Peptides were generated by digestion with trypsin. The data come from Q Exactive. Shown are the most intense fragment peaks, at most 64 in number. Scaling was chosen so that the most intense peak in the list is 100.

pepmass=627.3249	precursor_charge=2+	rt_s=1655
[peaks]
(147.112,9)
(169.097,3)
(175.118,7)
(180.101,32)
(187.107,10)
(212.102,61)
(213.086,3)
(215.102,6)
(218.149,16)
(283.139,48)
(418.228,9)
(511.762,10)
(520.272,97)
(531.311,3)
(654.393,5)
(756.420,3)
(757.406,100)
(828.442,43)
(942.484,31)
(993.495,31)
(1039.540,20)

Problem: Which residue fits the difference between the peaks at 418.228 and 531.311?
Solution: The observed gap, 113.083, agrees with the residue mass of leucine or isoleucine (L/I), 113.084.

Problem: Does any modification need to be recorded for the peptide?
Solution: No modifications to list.

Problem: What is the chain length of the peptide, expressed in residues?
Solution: It contains 12 residues.

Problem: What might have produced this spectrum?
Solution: VDPNAPEIAEAK (secure)

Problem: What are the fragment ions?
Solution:
* 147.112 = y1
* 169.097 = int(AP)
* 187.107 = a2
* 212.102 = int(PN)
* 213.086 = int(DP)
* 215.102 = b2
* 218.149 = y2
* 283.139 = int(PNA)
* 418.228 = y4
* 511.762 = y10-NH3²⁺
* 520.272 = y10²⁺
* 531.311 = y5
* 757.406 = y7
* 828.442 = y8
* 942.484 = y9
* 1039.540 = y10

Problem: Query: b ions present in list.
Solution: b2.

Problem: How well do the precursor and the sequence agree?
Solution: Calculation gives m/z 627.3222, hence an error of +4.2 ppm.